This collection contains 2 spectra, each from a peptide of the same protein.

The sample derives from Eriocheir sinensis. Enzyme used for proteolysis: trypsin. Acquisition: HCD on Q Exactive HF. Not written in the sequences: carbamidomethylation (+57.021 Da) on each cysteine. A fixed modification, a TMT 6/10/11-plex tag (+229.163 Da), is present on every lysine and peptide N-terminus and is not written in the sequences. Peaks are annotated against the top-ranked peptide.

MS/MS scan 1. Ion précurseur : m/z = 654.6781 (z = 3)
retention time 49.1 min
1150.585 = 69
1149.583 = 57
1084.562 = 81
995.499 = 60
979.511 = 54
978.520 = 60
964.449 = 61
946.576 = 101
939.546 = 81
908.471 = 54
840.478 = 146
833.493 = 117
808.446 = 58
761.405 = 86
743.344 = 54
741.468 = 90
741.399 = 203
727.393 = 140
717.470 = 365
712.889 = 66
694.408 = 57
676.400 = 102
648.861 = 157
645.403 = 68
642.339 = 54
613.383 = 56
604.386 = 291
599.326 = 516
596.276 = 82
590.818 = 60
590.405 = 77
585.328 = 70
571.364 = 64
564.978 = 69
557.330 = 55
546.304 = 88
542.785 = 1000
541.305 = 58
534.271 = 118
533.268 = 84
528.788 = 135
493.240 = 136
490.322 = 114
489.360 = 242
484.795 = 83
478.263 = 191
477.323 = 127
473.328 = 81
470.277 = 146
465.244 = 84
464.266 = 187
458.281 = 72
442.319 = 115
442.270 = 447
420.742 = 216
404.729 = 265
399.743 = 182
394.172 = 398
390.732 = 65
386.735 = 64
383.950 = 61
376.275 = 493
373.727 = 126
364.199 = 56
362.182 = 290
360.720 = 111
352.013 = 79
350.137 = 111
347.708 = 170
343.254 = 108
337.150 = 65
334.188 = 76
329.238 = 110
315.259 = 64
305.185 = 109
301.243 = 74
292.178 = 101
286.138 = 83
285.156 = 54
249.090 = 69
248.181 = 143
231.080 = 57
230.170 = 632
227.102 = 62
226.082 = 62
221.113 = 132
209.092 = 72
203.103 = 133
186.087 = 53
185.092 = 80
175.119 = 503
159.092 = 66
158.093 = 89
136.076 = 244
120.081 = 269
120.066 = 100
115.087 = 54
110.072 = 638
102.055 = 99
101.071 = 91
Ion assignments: 542.785 [b7++]; 110.072 [imm(H)]; 230.170 [intact tag]; 599.326 [b8++]; 120.081 [imm(F)]; 404.729 [b5++]; 741.399 [b11++]; 478.263 [b6++]; 347.708 [b4++]; 648.861 [b9++]; 203.103 [y2-H2O+]; 221.113 [y2+]; 534.271 [b7-NH3++]; 442.319 [b2+]; 350.137 [y3-H2O+]; 329.238 [b1+]; 676.400 [b4-H2O+]; 120.066 [y1+]; 102.055 [y1-H2O+]; 101.071 [imm(Q)]; 1084.562 [b7+]; 301.243 [a1+]; 712.889 [b10++]; 590.818 [b8-NH3++]; 808.446 [b5+]; 694.408 [b4+]; 285.156 [internal VQG]
Peptide: VLHDNFEIVQGLM(ox)TT 0.99

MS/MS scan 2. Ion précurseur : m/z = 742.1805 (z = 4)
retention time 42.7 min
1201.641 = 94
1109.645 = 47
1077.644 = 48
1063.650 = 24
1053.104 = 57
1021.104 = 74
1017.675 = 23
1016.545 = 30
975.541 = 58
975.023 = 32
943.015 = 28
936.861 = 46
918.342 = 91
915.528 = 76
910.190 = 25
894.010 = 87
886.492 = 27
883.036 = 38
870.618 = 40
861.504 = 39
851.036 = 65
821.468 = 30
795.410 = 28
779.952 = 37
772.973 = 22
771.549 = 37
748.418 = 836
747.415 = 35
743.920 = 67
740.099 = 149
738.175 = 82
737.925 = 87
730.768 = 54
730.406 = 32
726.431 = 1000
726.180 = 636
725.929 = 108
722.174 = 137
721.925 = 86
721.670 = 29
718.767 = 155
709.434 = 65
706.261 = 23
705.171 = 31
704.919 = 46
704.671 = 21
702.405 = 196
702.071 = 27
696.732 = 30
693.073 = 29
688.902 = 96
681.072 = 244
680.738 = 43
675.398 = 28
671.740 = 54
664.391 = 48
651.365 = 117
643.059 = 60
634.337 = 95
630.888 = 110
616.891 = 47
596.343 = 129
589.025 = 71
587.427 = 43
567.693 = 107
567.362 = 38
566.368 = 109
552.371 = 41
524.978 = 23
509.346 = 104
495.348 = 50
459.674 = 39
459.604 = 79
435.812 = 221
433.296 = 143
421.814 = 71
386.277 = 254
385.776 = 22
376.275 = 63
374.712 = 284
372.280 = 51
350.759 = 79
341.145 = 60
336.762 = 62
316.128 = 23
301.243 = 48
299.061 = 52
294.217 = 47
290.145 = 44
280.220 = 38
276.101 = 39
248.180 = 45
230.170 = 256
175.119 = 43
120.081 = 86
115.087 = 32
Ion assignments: 726.431 [p-CH4SO++++ M+1]; 748.418 [y4+]; 726.180 [p-CH4SO++++]; 374.712 [y4++]; 230.170 [intact tag]; 386.277 [b3++]; 435.812 [b4++]; 702.405 [b12+++]; 740.099 [b13+++]; 433.296 [y2+]; 651.365 [y3+]; 630.888 [b7++]; 566.368 [b6++]; 509.346 [b5++]; 634.337 [y3-NH3+]; 1201.641 [y8+]; 737.925 [p-NH3++++]; 120.081 [imm(F)]; 738.175 [p-NH3++++ M+1]; 350.759 [b2++]; 589.025 [b9+++]; 376.275 [y1+]; 341.145 [internal PEN]; 975.541 [y6+]; 1053.104 [b12++]; 664.391 [b11+++]; 294.217 [b1++]; 1109.645 [b13++]; 587.427 [b1+]; 870.618 [b4+]; 861.504 [y5+]; 883.036 [b9++]; 771.549 [b3+]; 779.952 [y9++]; 730.406 [y4-H2O+]; 316.128 [internal PW(diox)]
Peptide: KIAVFNEM(ox)KPENIPW(diox)GK 0.90

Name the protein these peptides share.
Glyceraldehyde-3-phosphate dehydrogenase (D7RF64).

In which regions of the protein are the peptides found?
KIAVFNEMKPENIPWGK (70-86), VLHDNFEIVQGLMTT (160-174).

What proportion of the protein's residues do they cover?
32 of 333 residues (10%).